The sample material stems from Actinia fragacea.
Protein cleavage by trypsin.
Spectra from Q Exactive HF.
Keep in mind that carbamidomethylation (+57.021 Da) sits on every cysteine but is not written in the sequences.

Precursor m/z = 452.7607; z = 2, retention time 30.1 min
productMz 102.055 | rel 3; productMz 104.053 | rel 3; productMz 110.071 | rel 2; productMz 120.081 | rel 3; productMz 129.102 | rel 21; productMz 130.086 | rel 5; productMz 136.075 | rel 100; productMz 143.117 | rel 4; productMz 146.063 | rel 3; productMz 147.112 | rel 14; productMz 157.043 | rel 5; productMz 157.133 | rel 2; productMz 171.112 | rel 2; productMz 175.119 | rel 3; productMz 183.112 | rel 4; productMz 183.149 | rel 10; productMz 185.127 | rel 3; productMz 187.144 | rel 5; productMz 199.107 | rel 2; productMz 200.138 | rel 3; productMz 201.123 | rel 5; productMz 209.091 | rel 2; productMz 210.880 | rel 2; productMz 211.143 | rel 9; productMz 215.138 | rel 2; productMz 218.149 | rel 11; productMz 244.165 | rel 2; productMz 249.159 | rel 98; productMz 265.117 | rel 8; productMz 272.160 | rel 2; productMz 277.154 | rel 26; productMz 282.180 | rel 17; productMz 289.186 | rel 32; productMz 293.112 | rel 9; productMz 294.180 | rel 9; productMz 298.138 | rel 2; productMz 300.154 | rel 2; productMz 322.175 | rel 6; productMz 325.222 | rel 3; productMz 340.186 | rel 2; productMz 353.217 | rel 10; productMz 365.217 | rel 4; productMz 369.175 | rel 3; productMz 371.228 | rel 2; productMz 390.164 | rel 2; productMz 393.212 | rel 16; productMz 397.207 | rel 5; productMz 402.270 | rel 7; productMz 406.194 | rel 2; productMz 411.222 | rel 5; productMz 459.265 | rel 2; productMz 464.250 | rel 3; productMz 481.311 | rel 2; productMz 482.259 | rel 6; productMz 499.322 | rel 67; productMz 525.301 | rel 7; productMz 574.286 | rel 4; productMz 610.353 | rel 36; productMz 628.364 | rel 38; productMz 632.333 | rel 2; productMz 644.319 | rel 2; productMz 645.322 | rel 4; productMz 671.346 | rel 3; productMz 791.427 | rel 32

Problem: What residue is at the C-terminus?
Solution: Lysine (K).

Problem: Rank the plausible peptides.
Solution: LYEPIAAK
How sure: very strong
Next best: none in contention

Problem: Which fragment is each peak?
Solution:
102.06: imm. E
129.10: y1-H2O
130.09: y1-NH3
136.08: imm. Y
147.11: y1
157.13: internal-IA-CO
183.15: internal-PI-CO
185.13: internal-IA
200.14: y2-H2O
201.12: y2-NH3
211.14: internal-PI
218.15: y2
249.16: a2
265.12: internal-YE-CO
272.16: y3-NH3
277.15: b2
282.18: internal-PIA
289.19: y3
293.11: internal-YE
322.18: internal-EPI-H2O
340.19: internal-EPI
353.22: internal-PIAA
390.16: internal-YEP
402.27: y4
406.19: b3
411.22: internal-EPIA
499.32: y5
610.35: y6-H2O
628.36: y6
791.43: y7

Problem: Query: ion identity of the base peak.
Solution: That peak, m/z 136.075, is imm. Y: the immonium ion of tyrosine.

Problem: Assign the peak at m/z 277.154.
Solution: m/z 277.154 is due to b2, that is, the first 2 residues (LY), charge 1+.

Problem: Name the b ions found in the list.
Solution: b2 and b3.